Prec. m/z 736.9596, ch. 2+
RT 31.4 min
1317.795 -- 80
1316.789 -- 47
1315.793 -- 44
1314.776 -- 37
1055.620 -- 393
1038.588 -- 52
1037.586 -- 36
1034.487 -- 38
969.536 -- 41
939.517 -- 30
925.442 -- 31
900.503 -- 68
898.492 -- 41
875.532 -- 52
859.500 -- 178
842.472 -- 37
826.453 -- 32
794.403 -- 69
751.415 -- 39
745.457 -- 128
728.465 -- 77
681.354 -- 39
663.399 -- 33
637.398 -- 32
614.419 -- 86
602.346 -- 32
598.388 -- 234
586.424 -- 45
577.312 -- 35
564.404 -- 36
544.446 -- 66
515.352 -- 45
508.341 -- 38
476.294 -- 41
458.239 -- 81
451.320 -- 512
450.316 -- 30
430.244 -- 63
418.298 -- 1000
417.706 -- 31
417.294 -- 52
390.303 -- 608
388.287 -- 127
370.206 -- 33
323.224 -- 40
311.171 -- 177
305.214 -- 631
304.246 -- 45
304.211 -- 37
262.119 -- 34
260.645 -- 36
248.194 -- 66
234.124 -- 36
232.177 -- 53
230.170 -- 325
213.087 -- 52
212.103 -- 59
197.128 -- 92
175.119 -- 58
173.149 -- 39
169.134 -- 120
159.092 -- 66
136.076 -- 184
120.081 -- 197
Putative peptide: [+304.2071]-LPVNFFK[+304.2071]
Est. probability: 0.99
Other possibilities: none
Chemical formula: C60[13C]14H115N11[15N]4O15
Precursor error: -0.1 ppm
Share of listed intensity explained: 67%
Bonds covered: 6 of 6
Source protein: C->U-editing enzyme APOBEC-2 (Apobec2, Q9WV35)
Taxon: Mus musculus
Observed mass: 1471.905 Da
Interpreted peaks:
1317.795 -- 80 (n/a)
1316.789 -- 47 (n/a)
1315.793 -- 44 (n/a)
1314.776 -- 37 (n/a)
1055.620 -- 393 (y6)
1038.588 -- 52 (y6-17)
1037.586 -- 36 (n/a)
1034.487 -- 38 (n/a)
969.536 -- 41 (n/a)
939.517 -- 30 (n/a)
925.442 -- 31 (n/a)
900.503 -- 68 (n/a)
898.492 -- 41 (n/a)
875.532 -- 52 (b5)
859.500 -- 178 (y4)
842.472 -- 37 (y4-17)
826.453 -- 32 (n/a)
794.403 -- 69 (n/a)
751.415 -- 39 (n/a)
745.457 -- 128 (y3)
728.465 -- 77 (b4)
681.354 -- 39 (n/a)
663.399 -- 33 (n/a)
637.398 -- 32 (n/a)
614.419 -- 86 (b3)
602.346 -- 32 (n/a)
598.388 -- 234 (y2)
586.424 -- 45 (a3)
577.312 -- 35 (n/a)
564.404 -- 36 (n/a)
544.446 -- 66 (n/a)
515.352 -- 45 (b2)
508.341 -- 38 (n/a)
476.294 -- 41 (n/a)
458.239 -- 81 (int PVNF)
451.320 -- 512 (y1)
450.316 -- 30 (n/a)
430.244 -- 63 (n/a)
418.298 -- 1000 (b1)
417.706 -- 31 (n/a)
417.294 -- 52 (n/a)
390.303 -- 608 (a1)
388.287 -- 127 (n/a)
370.206 -- 33 (n/a)
323.224 -- 40 (n/a)
311.171 -- 177 (int PVN)
305.214 -- 631 (tag ion)
304.246 -- 45 (n/a)
304.211 -- 37 (n/a)
262.119 -- 34 (int NF)
260.645 -- 36 (n/a)
248.194 -- 66 (n/a)
234.124 -- 36 (int NF-28)
232.177 -- 53 (n/a)
230.170 -- 325 (n/a)
213.087 -- 52 (n/a)
212.103 -- 59 (n/a)
197.128 -- 92 (int PV)
175.119 -- 58 (n/a)
173.149 -- 39 (n/a)
169.134 -- 120 (int PV-28)
159.092 -- 66 (n/a)
136.076 -- 184 (n/a)
120.081 -- 197 (F immonium)

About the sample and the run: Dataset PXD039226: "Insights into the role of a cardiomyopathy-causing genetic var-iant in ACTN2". The specimen is from Mus musculus. Sample details: strain: C57BL/6J; material: embryonic heart ventricle; time: embryonic day 15.5; multiplexed genotypes: wild type and homozygous Actn2 p.Met228Thr (6 each). The proteins were cleaved with trypsin. Instrument = Q Exactive HF.